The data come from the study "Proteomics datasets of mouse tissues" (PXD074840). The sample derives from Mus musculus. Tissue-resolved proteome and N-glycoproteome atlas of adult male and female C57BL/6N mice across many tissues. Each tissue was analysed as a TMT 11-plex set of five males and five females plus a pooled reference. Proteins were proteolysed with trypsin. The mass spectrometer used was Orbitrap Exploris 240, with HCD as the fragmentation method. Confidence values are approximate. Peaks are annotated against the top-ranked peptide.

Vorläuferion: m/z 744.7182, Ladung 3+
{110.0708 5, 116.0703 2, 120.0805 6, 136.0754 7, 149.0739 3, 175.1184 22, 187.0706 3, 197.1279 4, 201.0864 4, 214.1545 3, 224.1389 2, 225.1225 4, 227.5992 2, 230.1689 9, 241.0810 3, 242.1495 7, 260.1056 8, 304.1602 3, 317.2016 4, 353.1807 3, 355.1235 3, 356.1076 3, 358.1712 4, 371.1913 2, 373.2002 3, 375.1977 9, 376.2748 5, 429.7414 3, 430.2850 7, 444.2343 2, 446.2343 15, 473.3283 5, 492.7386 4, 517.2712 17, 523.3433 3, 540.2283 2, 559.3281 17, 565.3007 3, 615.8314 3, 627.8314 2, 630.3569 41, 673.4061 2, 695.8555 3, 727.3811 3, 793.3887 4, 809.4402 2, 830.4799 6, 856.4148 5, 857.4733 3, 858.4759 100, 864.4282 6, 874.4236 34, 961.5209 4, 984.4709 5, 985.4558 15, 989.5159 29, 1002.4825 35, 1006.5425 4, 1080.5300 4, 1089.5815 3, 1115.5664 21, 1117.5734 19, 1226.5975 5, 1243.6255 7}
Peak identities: y1 at 175.1184; int. AD at 187.0706; int. EA at 201.0864; int. QL-28 at 214.1545; tag ion at 230.1689; int. QL at 242.1495; int. MQ at 260.1056; y2 at 304.1602; b1 at 317.2016; int. LQE-18 at 353.1807; y3-17 at 358.1712; int. LQE at 371.1913; y3 at 375.1977; b2 at 430.2850; y4 at 446.2343; y9-18(2+) at 492.7386; y5 at 517.2712; b3 at 559.3281; b5-18 at 727.3811; a6 at 830.4799; y8-18 at 856.4148; b6 at 858.4759; y8 at 874.4236; a7 at 961.5209; y9-18 at 984.4709; y9-17 at 985.4558; b7 at 989.5159; y9 at 1002.4825; a8 at 1089.5815; y10 at 1115.5664; b8 at 1117.5734; y11-17 at 1226.5975; y11 at 1243.6255
Candidate peptides:
1. [+229.1629]-SLEADLMQLQEDLAAAER	99%
Calculated mass: 2231.1307 Da; Share of listed intensity explained: 75%; Bond coverage: 13 of 17; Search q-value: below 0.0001